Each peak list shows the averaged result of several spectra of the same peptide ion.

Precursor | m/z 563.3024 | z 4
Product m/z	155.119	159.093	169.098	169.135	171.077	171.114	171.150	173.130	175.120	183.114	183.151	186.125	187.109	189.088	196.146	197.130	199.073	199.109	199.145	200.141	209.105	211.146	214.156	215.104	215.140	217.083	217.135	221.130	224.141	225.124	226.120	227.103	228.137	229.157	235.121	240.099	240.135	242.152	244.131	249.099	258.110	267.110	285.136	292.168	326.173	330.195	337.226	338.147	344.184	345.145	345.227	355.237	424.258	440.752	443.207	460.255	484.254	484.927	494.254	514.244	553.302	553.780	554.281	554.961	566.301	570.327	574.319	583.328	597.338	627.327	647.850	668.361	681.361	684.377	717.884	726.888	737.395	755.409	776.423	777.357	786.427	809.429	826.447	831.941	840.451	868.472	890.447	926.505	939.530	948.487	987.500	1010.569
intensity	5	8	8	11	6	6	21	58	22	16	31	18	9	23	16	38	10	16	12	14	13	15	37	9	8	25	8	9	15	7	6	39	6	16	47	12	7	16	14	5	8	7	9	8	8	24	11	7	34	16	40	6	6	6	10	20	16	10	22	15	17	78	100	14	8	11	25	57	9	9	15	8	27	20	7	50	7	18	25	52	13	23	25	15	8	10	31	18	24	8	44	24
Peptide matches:
  QLLSEQVSAFHALAASLKEHA 99%
Formula: C100H160N28O31; Bonds covered: 14 of 20
Matched peaks: 484.254 (y(4)), 597.338 (y(5)), 684.377 (y(6)), 755.409 (y(7)), 826.447 (y(8)), 939.530 (y(9)), 1010.569 (y(10)), 574.319 (y(11)++), 647.850 (y(12)++), 726.888 (y(14)++), 484.927 (y(14)+++), 776.423 (y(15)++), 840.451 (y(16)++), 948.487 (y(18)++), 242.152 (b(2)), 355.237 (b(3)), 209.105 (y(2)-H2O), 338.147 (y(3)-H2O), 737.395 (y(7)-H2O), 717.884 (y(14)-H2O++), 831.941 (y(16)-NH3++), 224.141 (b(2)-H2O), 225.124 (b(2)-NH3), 337.226 (b(3)-H2O), 424.258 (b(4)-H2O), 553.302 (b(5)-H2O), 554.281 (b(5)-NH3), 681.361 (b(6)-H2O), 214.156 (a(2)), 345.145 (internal-SEQ), 443.207 (internal-SAFH)

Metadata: Material from Escherichia coli was analysed. Fragmented using HCD.